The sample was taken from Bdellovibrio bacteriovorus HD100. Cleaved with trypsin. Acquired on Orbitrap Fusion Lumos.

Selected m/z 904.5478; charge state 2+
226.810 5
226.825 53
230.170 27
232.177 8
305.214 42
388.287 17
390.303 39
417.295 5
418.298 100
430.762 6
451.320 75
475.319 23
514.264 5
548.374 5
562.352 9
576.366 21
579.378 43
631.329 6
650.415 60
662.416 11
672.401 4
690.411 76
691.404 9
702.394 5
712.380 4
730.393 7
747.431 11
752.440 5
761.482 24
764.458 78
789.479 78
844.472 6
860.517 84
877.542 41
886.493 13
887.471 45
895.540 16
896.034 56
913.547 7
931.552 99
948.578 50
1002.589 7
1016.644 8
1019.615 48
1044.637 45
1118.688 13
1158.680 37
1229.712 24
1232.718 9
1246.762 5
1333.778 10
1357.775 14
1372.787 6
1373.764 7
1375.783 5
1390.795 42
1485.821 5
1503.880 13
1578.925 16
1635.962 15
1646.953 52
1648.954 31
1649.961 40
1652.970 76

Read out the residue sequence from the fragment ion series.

The neutral mass calculated from the precursor m/z 904.5478 and charge 2+ is 1807.081 Da.

Starting from water plus a proton (19.018), the y series reads from the C-terminus:
y1 451.320: +432.302 = K(+304.21)
y2 579.378: +128.058 = Q
y3 650.415: +71.037 = A
y4 764.458: +114.043 = N
y5 877.542: +113.084 = L/I
y6 948.578: +71.036 = A
y7 1019.615: +71.037 = A
y8 1118.688: +99.073 = V
y9 1232.718: +114.030 = N
y10 1333.778: +101.060 = T
y11 1390.795: +57.017 = G
How far from the last y ion to MH+? 417.29 = L/I with the terminal +304.21

From a start of one proton (1.007), the b ions read from the N-terminal end:
b1 418.298: +417.291 = L/I with the terminal +304.21
b2 475.319: +57.021 = G
b3 576.366: +101.047 = T
b4 690.411: +114.045 = N
b5 789.479: +99.068 = V
b6 860.517: +71.038 = A
b7 931.552: +71.035 = A
b8 1044.637: +113.085 = L/I
b9 1158.680: +114.043 = N
b10 1229.712: +71.032 = A
b11 1357.775: +128.063 = Q
(MH+ - H2O) less the final b ion: 432.30 = K(+304.21)

Matched peptide: [TMTpro]-IGTNVAALNAQK[TMTpro]. Calculated mass: 1807.081 Da. Note that the steps do not separate L from I.

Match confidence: confident, 99%
Annotated peaks:
305.214  tag ion
390.303  a1
418.298  b1
451.320  y1
475.319  b2
548.374  a3
562.352  y2-NH3
576.366  b3
579.378  y2
650.415  y3
662.416  a4
672.401  b4-H2O
690.411  b4
747.431  y4-NH3
761.482  a5
764.458  y4
789.479  b5
860.517  b6
877.542  y5
895.540  prec-H2O^2
896.034  prec-NH3^2
913.547  b7-H2O
931.552  b7
948.578  y6
1002.589  y7-NH3
1016.644  a8
1019.615  y7
1044.637  b8
1118.688  y8
1158.680  b9
1229.712  b10
1232.718  y9
1333.778  y10
1357.775  b11
1372.787  y11-H2O
1373.764  y11-NH3
1390.795  y11